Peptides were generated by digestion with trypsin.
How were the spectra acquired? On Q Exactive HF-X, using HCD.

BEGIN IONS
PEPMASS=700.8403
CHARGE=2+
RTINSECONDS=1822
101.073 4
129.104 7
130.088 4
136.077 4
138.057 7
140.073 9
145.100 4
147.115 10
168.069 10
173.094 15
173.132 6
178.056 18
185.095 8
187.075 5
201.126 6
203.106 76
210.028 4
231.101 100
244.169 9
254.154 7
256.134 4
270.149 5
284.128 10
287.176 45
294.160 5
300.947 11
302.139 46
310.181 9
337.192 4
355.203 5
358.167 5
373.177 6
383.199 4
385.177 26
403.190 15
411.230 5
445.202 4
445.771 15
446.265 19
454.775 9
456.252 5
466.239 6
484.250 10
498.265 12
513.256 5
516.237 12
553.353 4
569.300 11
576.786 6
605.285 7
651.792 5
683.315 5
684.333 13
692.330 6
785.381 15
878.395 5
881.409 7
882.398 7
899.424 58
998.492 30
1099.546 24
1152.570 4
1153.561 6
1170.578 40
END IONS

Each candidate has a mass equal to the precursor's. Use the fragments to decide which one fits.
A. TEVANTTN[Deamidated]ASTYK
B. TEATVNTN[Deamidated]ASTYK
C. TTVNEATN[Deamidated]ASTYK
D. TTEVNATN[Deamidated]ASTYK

TEATVNTN[Deamidated]ASTYK, labeled B.

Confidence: 0.99
Matched peaks: 147.115 y1, 310.181 y2, 411.230 y3, 498.265 y4, 569.300 y5, 684.333 y6, 785.381 y7, 899.424 y8, 998.492 y9, 1099.546 y10, 1170.578 y11, 231.101 b2, 302.139 b3, 403.190 b4, 129.104 y1-H2O, 130.088 y1-NH3, 881.409 y8-H2O, 882.398 y8-NH3, 1152.570 y11-H2O, 1153.561 y11-NH3, 576.786 y11-H2O++, 284.128 b3-H2O, 385.177 b4-H2O, 484.250 b5-H2O, 203.106 a2, 692.330 parent-NH3++, 145.100 int(AT-CO), 173.094 int(AT), 173.132 int(TV-CO), 187.075 int(N[Deamidated]A), 201.126 int(TV), 136.077 imm(Y)